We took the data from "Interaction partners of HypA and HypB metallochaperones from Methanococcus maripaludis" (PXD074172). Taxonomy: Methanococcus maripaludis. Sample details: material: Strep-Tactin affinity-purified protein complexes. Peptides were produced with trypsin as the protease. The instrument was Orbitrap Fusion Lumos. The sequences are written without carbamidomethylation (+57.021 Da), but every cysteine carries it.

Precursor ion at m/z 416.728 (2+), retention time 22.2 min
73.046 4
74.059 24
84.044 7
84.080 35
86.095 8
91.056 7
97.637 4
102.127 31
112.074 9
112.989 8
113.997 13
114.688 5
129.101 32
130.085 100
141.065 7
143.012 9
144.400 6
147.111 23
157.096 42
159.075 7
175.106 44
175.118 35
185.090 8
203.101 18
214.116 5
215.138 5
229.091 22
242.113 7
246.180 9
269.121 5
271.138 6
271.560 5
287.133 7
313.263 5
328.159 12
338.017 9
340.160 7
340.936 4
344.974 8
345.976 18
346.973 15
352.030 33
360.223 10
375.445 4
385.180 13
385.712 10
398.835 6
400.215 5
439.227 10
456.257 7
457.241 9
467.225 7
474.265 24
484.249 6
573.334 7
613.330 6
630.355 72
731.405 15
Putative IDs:
  TTGVNNVK, secure, 99%
Mods: none | Calculated monoisotopic mass: 831.4450 Da | Intensity explained: 64% | Backbone bonds with an ion: 7 of 7 | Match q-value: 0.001 | Source protein: F420-dependent formate dehydrogenase 1 subunit alpha (fdhA1, Q6LXQ1) | Protein positions: 295-302 | Neutral mass: 831.441 Da
Fragment annotation:
a1+	74.059
Imm-K-NH3	84.080
y1-H2O+	129.101
y1-NH3+	130.085
internal-TG-H2O	141.065
y1+	147.111
internal-GV	157.096
internal-TG	159.075
a2+	175.106
b2-H2O+	185.090
b2+	203.101
internal-VN	214.116
internal-NN	229.091
b3-H2O+	242.113
y2+	246.180
internal-GVN	271.138
internal-VNN	328.159
y3+	360.223
internal-GVNN	385.180
y4-H2O+	456.257
y4-NH3+	457.241
y4+	474.265
y5+	573.334
y6-NH3+	613.330
y6+	630.355
y7+	731.405